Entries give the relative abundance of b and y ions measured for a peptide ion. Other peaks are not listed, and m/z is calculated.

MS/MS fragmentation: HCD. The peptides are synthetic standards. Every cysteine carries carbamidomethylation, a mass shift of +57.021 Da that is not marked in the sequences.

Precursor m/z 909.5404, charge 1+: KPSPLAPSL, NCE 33
(219.134 5) [y2]
(226.155 24) [b2]
(313.187 13) [b3]
(316.187 54) [y3]
(387.224 19) [y4]
(523.324 15) [b5]
(594.361 100) [b6]
(597.361 32) [y6]
(684.393 6) [y7]
(691.414 3) [b7]
(778.446 4) [b8]
(781.445 8) [y8]

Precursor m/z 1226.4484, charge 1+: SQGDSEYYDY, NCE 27
(182.081 5) [y1]
(216.098 49) [b2]
(273.119 13) [b3]
(297.108 23) [y2]
(388.146 83) [b4]
(460.171 29) [y3]
(475.178 33) [b5]
(604.221 88) [b6]
(623.235 26) [y4]
(752.277 6) [y5]
(767.284 100) [b7]
(839.309 6) [y6]
(930.348 40) [b8]
(1011.358 11) [y8]
(1045.375 46) [b9]
(1139.416 3) [y9]

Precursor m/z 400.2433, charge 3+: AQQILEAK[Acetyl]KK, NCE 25
(147.113 9) [y1]
(200.103 54) [b2]
(258.679 10) [y4²⁺]
(275.208 7) [y2]
(323.200 8) [y5²⁺]
(328.162 10) [b3]
(379.742 36) [y6²⁺]
(436.284 44) [y7²⁺]
(445.313 10) [y3]
(500.314 100) [y8²⁺]
(516.350 33) [y4]
(564.343 22) [y9²⁺]
(645.393 39) [y5]
(758.477 55) [y6]
(871.561 9) [y7]

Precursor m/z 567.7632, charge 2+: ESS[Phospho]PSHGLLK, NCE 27
(147.113 70) [y1]
(217.082 9) [b2]
(260.197 37) [y2]
(376.227 65) [y7²⁺]
(384.080 11) [b3]
(430.302 46) [y4]
(459.726 20) [y8²⁺]
(567.361 30) [y5]
(654.393 17) [y6]
(751.446 100) [y7]

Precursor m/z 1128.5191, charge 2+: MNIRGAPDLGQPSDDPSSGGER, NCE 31
(175.119 8) [y1]
(246.091 3) [b2]
(515.276 3) [b4]
(643.334 3) [b6]
(689.321 100) [y7]
(804.348 14) [y8]
(855.414 21) [b8]
(968.498 1) [b9]
(1103.460 4) [y11]
(1153.578 4) [b11]
(1401.624 7) [y14]
(1452.690 9) [b14]
(1567.717 20) [b15]
(1741.762 1) [y18]

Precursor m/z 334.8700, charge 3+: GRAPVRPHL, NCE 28
(132.102 20) [y1]
(191.614 1) [b4²⁺]
(214.130 6) [b2]
(269.161 6) [y2]
(285.167 19) [b3]
(319.198 23) [b6²⁺]
(359.722 5) [y6²⁺]
(366.214 7) [y3]
(367.725 27) [b7²⁺]
(382.220 1) [b4]
(395.240 3) [y7²⁺]
(436.254 100) [b8²⁺]
(481.288 7) [b5]
(522.315 5) [y4]
(621.383 3) [y5]
(637.389 3) [b6]
(718.436 3) [y6]
(734.442 7) [b7]

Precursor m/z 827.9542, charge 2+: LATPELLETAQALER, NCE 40
(175.119 49) [y1]
(185.128 58) [b2]
(286.176 9) [b3]
(304.162 8) [y2]
(417.246 10) [y3]
(488.283 18) [y4]
(512.271 3) [b5]
(616.341 15) [y5]
(687.378 30) [y6]
(771.412 5) [y14²⁺]
(788.426 80) [y7]
(917.469 100) [y8]
(1030.553 89) [y9]
(1143.637 64) [y10]
(1272.679 28) [y11]
(1369.732 47) [y12]
(1470.780 1) [y13]

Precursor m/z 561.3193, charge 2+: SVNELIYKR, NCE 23
(175.119 15) [y1]
(187.108 27) [b2]
(301.151 11) [b3]
(303.214 6) [y2]
(411.248 3) [y6²⁺]
(430.193 17) [b4]
(466.277 32) [y3]
(468.269 100) [y7²⁺]
(517.803 8) [y8²⁺]
(543.277 14) [b5]
(579.361 45) [y4]
(656.361 7) [b6]
(692.445 37) [y5]
(819.425 2) [b7]
(821.488 20) [y6]
(935.531 63) [y7]